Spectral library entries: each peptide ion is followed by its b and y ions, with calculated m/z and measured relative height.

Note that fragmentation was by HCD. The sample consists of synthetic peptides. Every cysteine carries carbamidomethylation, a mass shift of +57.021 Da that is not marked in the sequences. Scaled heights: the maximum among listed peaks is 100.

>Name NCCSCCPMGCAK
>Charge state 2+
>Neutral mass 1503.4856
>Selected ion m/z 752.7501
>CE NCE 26
m/z;abundance;assignment
147.11;7.0;y1
218.15;16.0;y2
275.08;54.0;b2
378.18;12.0;y3
435.11;27.0;b3
435.20;40.0;y4
492.18;3.0;y8++
522.14;9.0;b4
566.24;4.0;y5
615.71;15.0;y10++
663.30;99.0;y6
682.17;6.0;b5
695.73;35.0;y11++
823.33;45.0;y7
842.20;8.0;b6
983.36;39.0;y8
1070.39;70.0;y9
1127.32;3.0;b9
1230.42;100.0;y10
1287.35;3.0;b10
1358.39;2.0;b11

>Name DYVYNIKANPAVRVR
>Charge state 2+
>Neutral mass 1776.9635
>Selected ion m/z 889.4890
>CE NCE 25
m/z;abundance;assignment
175.12;7.0;y1
274.19;2.0;y2
279.10;4.0;b2
378.17;4.0;b3
430.29;2.0;y3
505.81;3.0;y9++
562.36;2.0;y10++
619.38;3.0;y11++
655.27;3.0;b5
697.45;4.0;y6
700.91;7.0;y12++
750.44;3.0;y13++
768.36;3.0;b6
831.98;100.0;y14++
967.49;2.0;b8
1010.62;4.0;y9
1081.53;3.0;b9
1603.86;3.0;b14

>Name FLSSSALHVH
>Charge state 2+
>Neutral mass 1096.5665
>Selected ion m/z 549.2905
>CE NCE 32
m/z;abundance;assignment
156.08;62.0;y1
255.15;9.0;y2
261.16;30.0;b2
392.20;24.0;y3
475.76;10.0;y9++
505.29;12.0;y4
663.36;13.0;y6
750.39;23.0;y7
837.42;100.0;y8

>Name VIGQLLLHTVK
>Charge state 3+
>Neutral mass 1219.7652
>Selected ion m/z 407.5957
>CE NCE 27
m/z;abundance;assignment
147.11;23.3;y1
213.16;32.2;b2
242.65;2.2;y4++
246.18;7.8;y2
347.23;22.2;y3
355.73;4.4;y6++
398.24;3.3;b4
412.27;25.6;y7++
476.30;5.6;y8++
484.29;44.4;y4
488.30;2.2;b9++
504.81;100.0;y9++
511.32;3.3;b5
561.36;33.3;y10++
597.37;68.9;y5
710.46;78.9;y6
823.54;82.2;y7
951.60;2.2;y8
1008.62;13.3;y9